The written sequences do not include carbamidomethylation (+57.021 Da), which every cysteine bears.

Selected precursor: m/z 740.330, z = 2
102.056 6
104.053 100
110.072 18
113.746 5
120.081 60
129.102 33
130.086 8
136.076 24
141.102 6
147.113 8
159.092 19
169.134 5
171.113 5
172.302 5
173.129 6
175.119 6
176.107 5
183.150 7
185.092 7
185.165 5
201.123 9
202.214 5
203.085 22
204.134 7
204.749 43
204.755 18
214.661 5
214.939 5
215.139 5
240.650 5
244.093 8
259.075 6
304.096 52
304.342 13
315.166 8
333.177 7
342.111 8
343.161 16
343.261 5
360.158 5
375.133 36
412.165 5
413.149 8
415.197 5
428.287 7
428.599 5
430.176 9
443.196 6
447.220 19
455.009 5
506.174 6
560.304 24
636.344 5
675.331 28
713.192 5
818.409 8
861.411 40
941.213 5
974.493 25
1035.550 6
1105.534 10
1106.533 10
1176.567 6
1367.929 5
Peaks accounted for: 147.113 [y1 +K], 204.134 [y2 +G], 333.177 [y3 +E], 447.220 [y4 +N], 560.304 [y5 +L], 675.331 [y6 +D], 861.411 [y7 +W], 974.493 [y8 +L], 1105.534 [y9 +M], 1176.567 [y10 +A], 304.096 [b3 +DGM], 375.133 [b4 +A], 506.174 [b5 +M], 129.102 [y1-18], 130.086 [y1-17], 315.166 [y3-18], 203.085 [MA internal], 244.093 [NE internal], 343.161 [DLN internal], 415.197 [LWD internal], 102.056 [immonium E], 104.053 [immonium M], 159.092 [immonium W], 1106.533 [y9 isotope]
Top hit: DGMAMLWDLNEGK (very likely)
Chemical formula: C63H98N16O21S2
Matched intensity: 58%

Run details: The protein sample was treated with trypsin for digestion. Instrument of acquisition: Q Exactive.